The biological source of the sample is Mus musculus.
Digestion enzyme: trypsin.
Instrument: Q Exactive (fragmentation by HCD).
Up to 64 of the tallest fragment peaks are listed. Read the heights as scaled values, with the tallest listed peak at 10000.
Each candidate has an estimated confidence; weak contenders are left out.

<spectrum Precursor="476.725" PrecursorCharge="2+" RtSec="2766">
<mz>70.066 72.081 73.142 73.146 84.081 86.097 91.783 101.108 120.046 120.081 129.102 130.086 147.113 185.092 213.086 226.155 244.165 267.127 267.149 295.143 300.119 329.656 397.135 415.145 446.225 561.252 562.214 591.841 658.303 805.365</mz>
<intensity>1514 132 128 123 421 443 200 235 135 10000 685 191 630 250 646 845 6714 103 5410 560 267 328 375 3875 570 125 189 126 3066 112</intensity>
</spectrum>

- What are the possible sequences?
    FFPDSDPK (prob. 0.99)

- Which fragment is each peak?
  70.07: P immonium; 84.08: K-NH3 immonium; 101.11: K immonium; 120.08: F immonium; 129.10: y1-H2O+; 130.09: y1-NH3+; 147.11: y1+; 185.09: int. PD-CO; 213.09: int. PD; 226.16: y2-H2O+; 244.17: y2+; 267.15: a2+; 295.14: b2+; 300.12: int. PDS; 329.66: y6++; 415.15: int. PDSD; 446.23: y4+; 561.25: y5+; 658.30: y6+; 805.37: y7+

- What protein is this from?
  Recoverin (Rcvrn, P34057), residues 56 to 63.

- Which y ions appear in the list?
  y1, y2, y4, y5, y6 and y7.

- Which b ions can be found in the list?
  b2.

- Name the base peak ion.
  Identity of m/z 120.081: F immonium - the immonium ion of phenylalanine.